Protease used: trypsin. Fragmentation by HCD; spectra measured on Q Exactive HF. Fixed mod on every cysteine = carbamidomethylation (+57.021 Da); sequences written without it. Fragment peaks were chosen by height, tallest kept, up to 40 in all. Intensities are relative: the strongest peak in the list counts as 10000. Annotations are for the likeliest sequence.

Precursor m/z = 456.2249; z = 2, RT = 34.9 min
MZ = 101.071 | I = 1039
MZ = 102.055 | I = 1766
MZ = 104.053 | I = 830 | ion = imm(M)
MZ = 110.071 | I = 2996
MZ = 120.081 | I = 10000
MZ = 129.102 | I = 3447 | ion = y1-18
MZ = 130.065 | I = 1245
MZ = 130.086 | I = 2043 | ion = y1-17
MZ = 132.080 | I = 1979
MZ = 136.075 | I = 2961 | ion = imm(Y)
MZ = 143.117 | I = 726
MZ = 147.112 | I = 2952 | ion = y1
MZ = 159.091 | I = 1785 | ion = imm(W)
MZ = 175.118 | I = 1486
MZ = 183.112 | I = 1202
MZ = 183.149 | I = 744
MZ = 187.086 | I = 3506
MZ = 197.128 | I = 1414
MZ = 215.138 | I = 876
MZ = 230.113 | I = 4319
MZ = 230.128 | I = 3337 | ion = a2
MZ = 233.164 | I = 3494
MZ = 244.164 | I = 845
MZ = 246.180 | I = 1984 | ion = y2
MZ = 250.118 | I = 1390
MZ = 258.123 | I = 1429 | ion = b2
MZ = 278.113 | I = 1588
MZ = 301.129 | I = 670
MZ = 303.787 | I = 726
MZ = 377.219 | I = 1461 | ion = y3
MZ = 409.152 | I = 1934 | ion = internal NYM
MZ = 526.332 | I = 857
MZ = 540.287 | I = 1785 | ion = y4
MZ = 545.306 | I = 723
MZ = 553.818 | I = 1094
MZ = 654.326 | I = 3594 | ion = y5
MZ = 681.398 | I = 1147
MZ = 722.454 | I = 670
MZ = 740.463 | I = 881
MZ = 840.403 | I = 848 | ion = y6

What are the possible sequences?
AWNYMVK (prob. 0.99)

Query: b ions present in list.
b2.

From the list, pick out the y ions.
y1, y2, y3, y4, y5 and y6.